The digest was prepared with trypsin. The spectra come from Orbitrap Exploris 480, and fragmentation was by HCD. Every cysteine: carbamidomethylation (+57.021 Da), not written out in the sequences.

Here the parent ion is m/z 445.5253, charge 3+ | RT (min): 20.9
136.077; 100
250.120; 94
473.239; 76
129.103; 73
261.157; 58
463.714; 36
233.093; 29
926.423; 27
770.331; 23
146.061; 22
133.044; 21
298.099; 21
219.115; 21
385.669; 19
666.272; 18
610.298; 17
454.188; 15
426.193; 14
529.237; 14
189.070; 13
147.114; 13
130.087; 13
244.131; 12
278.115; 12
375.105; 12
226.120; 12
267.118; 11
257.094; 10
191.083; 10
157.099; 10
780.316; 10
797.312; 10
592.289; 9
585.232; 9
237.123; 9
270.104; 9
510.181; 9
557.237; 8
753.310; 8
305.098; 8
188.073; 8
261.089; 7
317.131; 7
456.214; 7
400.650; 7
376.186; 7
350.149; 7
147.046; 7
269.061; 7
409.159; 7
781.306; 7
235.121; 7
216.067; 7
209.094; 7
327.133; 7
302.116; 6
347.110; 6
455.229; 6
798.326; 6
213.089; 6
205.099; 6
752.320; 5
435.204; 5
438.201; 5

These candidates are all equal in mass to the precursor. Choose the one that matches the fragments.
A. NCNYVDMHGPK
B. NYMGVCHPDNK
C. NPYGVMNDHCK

NYMGVCHPDNK, option B. b and y ions with a match: 1 for A, 14 for B and 1 for C.

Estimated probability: 0.99
Assignments:
* 129.103 = y1-H2O
* 130.087 = y1-NH3
* 133.044 = immonium C(cam)
* 136.077 = immonium Y
* 147.114 = y1
* 157.099 = internal GV
* 189.070 = internal MG
* 213.089 = internal PD
* 235.121 = internal HP
* 237.123 = y4²⁺
* 244.131 = y2-NH3
* 250.120 = a2
* 261.089 = b2-NH3
* 261.157 = y2
* 270.104 = internal CH-CO
* 278.115 = b2
* 298.099 = internal CH
* 317.131 = internal GVC
* 327.133 = internal PDN
* 350.149 = internal HPD
* 376.186 = y3
* 385.669 = y6²⁺
* 409.159 = b3
* 435.204 = y7²⁺
* 454.188 = internal GVCH
* 455.229 = y4-H2O
* 456.214 = y4-NH3
* 463.714 = y8²⁺
* 473.239 = y4
* 510.181 = internal CHPD
* 529.237 = y9²⁺
* 592.289 = y5-H2O
* 610.298 = y5
* 752.320 = y6-H2O
* 753.310 = y6-NH3
* 770.331 = y6
* 926.423 = y8